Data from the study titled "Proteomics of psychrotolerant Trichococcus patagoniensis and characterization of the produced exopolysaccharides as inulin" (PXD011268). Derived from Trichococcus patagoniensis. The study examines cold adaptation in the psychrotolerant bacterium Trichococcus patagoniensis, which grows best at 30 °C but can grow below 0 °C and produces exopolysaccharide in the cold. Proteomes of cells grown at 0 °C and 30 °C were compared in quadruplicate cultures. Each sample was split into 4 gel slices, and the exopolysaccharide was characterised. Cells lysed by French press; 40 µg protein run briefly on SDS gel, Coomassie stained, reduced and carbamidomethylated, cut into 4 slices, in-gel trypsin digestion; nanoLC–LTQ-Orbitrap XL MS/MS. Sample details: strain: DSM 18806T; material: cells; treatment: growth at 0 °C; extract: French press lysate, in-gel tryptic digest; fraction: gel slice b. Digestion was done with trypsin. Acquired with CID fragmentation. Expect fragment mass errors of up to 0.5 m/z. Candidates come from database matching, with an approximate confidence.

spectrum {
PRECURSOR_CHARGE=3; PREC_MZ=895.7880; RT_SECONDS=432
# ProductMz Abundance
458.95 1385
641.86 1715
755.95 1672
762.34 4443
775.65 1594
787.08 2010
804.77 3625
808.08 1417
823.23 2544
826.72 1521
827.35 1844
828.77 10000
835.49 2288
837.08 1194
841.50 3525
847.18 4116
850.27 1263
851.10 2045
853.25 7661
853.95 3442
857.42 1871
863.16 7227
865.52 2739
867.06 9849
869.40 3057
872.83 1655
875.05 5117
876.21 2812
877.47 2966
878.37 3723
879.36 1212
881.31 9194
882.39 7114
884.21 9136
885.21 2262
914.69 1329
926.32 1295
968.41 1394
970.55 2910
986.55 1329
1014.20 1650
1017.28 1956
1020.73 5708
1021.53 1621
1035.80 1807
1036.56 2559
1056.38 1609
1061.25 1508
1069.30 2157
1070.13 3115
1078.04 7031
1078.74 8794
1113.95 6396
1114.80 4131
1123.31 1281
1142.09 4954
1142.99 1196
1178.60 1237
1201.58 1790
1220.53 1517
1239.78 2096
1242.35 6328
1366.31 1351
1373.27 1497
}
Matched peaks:
828.77,y23 3+
1078.04,y20 2+
1113.95,b21 2+
1242.35,y23 2+
1142.09,y21 2+
847.18,b24 3+
804.77,y22 3+
970.55,y18 2+
835.49,y16 2+
787.08,y15 2+
1201.58,y11
775.65,b22 3+
968.41,y9-H2O
914.69,b18 2+
986.55,y9
Call: TTAEKNTNRPAQATSQAGQN[Deamidated]RPNTK
Chance of being right: 30%
Not ruled out: TTAEKNTNRPAQATSQAGQ[Deamidated]NRPNTK (25%); TTAEKNTNRPAQATSQ[Deamidated]AGQNRPNTK (20%); TTAEKNTNRPAQATSQAGQNRPN[Deamidated]TK (15%)
Protein match: Translation initiation factor IF-2 (infB, A0A2T5IKA0) | Organism: Trichococcus patagoniensis | Neutral mass: 2684.342 Da